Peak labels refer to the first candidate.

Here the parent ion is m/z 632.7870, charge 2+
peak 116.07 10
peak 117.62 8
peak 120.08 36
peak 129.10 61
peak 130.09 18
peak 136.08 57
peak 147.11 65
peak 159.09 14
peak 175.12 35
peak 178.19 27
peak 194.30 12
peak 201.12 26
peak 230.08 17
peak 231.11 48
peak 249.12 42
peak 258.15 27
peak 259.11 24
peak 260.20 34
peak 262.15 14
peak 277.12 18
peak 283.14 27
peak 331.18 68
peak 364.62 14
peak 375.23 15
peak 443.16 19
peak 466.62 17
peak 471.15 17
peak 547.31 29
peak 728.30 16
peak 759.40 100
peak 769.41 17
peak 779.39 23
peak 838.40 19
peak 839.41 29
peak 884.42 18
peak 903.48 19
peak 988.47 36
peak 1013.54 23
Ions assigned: y1 at 147.11 | y2 at 260.20 | y3 at 375.23 | y5 at 547.31 | y7 at 759.40 | y9 at 988.47 | b2 at 277.12 | y1-H2O at 129.10 | y1-NH3 at 130.09 | b2-H2O at 259.11 | a2 at 249.12 | immonium F at 120.08
Suggested sequence: EFDNPDTADLK (prob. 99%)
Modified residues: none
Formula: C54H81N13O22
Mass error: -1.9 ppm
Bond coverage: 6 of 10
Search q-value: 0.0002
Source protein: RCC1 and BTB domain-containing protein 2 (RCBTB2, O95199)
Protein positions: 387-397
Organism: Homo sapiens
Observed mass: 1263.559 Da

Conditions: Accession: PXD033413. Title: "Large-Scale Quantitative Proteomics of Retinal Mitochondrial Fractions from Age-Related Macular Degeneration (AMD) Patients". Derived from Homo sapiens. Recorded for this sample: material: retinal pigment epithelium, organelle-enriched fraction; clinical group: early AMD (Minnesota Grading System stage 2). Proteins were digested with trypsin. Spectrometer: Orbitrap Fusion Lumos.